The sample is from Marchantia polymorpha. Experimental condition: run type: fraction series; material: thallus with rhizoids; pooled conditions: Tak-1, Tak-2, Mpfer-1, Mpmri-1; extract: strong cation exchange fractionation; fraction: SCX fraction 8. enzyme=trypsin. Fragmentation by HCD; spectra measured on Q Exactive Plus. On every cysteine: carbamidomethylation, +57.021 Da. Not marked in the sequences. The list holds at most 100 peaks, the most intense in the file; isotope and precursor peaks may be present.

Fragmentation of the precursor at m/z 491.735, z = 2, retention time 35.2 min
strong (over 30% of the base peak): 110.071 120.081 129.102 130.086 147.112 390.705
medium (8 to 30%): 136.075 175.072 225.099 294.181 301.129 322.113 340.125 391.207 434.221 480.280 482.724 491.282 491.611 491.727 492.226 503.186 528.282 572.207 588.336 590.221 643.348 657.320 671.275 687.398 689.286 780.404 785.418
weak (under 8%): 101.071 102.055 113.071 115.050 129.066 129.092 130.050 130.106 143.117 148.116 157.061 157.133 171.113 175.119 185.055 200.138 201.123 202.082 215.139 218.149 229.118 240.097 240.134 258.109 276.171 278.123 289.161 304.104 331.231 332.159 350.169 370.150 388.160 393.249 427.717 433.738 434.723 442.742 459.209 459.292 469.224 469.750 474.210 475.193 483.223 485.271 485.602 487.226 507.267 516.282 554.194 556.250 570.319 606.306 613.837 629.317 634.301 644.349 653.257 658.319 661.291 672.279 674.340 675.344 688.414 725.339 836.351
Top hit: DSHYSVFK
Conf.: high
Modified residues: none; Formula: C45H63N11O14; Theoretical neutral mass: 981.4556 Da; Intensity explained: 67%; Cleavages seen: 7 of 7; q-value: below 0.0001; From protein: Serine decarboxylase (AXG93_1420s1010, A0A176VWP5); Protein's organism: Marchantia polymorpha; Stretches of unproven order: none
Peak annotations:
129.102	y1-H2O
147.112	y1
130.086	y1-NH3
120.081	imm. F
390.705	y6++
110.071	imm. H
643.348	y5
294.181	y2
340.125	b3
671.275	b6-H2O
434.221	y7++
590.221	b5
136.075	imm. Y
572.207	b5-H2O
503.186	b4
322.113	b3-H2O
480.280	y4
391.207	y6++ iso1
225.099	int. SH
175.072	a2
482.724	precursor-H2O++
780.404	y6
301.129	int. HY
689.286	b6
483.223	precursor-H2O++ iso1
672.279	b6-H2O iso1
434.723	y7++ iso1
130.106	y1-H2O iso1
836.351	b7
487.226	int. HYSV
475.193	a4
332.159	int. YSV-H2O
350.169	int. YSV
393.249	y3
370.150	int. SHY-H2O
148.116	y1 iso1
644.349	y5 iso1
276.171	y2-H2O
661.291	a6
185.055	b2-H2O
388.160	int. SHY